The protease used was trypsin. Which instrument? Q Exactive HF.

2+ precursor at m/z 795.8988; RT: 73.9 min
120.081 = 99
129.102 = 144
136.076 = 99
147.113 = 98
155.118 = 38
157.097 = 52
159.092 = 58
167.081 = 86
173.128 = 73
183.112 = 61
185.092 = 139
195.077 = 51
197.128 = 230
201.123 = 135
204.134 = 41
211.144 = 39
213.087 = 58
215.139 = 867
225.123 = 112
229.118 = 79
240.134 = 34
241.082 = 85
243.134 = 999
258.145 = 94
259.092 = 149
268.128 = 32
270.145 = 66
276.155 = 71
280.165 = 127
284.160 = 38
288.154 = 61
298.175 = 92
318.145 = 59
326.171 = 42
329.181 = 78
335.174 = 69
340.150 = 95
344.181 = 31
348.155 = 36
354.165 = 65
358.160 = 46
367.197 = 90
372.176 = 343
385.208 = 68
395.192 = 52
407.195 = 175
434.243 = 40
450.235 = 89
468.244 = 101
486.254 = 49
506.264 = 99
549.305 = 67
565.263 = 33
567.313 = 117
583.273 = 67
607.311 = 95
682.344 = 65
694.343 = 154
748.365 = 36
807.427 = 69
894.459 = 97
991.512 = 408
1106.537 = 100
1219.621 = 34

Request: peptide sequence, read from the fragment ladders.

Charge 2+ and m/z 795.8988 put the neutral mass of the precursor at 1589.783 Da.

y ladder (C-terminus first), start = water + proton (19.018):
y1 147.113: +128.095 = K
y2 276.155: +129.042 = E
y3 407.195: +131.040 = M
y4 506.264: +99.069 = V
y5 607.311: +101.047 = T
y6 694.343: +87.032 = S
y7 807.427: +113.084 = L/I
y8 894.459: +87.032 = S
y9 991.512: +97.053 = P
y10 1106.537: +115.025 = D
y11 1219.621: +113.084 = L/I
Subtracting the last y ion from MH+: 371.17 = a stretch of undetermined residues

b ladder from the N-terminus, baseline proton = 1.007:
b2 243.134: +242.127 = a gap, perhaps E + L/I, or K + N
b3 372.176: +129.042 = E

The steps fix {242.127}ELDPSLSTVMEK, where a mass stands for residues that they leave open. I and L are not distinguished.

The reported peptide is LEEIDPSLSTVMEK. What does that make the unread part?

LE weighs 242.127, for the gap of 242.127.
The peptide's calculated mass is 1589.786 Da.

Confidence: 99%
Fragment annotation: 243.134 [b2+], 215.139 [a2+], 991.512 [y9+], 372.176 [b3+], 407.195 [y3+], 694.343 [y6+], 259.092 [EE internal], 129.102 [y1-H2O+], 185.092 [PS internal], 201.123 [SL internal], 280.165 [PSL-H2O internal], 225.123 [b2-H2O+], 1106.537 [y10+], 506.264 [y4+], 147.113 [y1+], 894.459 [y8+], 607.311 [y5+], 340.150 [EID-H2O internal], 258.145 [y2-H2O+], 298.175 [PSL internal], 167.081 [PS-H2O internal], 241.082 [EE-H2O internal], 229.118 [ID internal], 173.128 [SL-CO internal], 276.155 [y2+], 807.427 [y7+], 385.208 [PSLS internal], 270.145 [SLS-H2O internal], 354.165 [b3-H2O+], 183.112 [SL-H2O internal], 288.154 [SLS internal], 213.087 [DP internal], 157.097 [PS-CO internal], 486.254 [PSLST internal], 358.160 [EID internal], 326.171 [IDP internal], 1219.621 [y11+], 344.181 [a3+]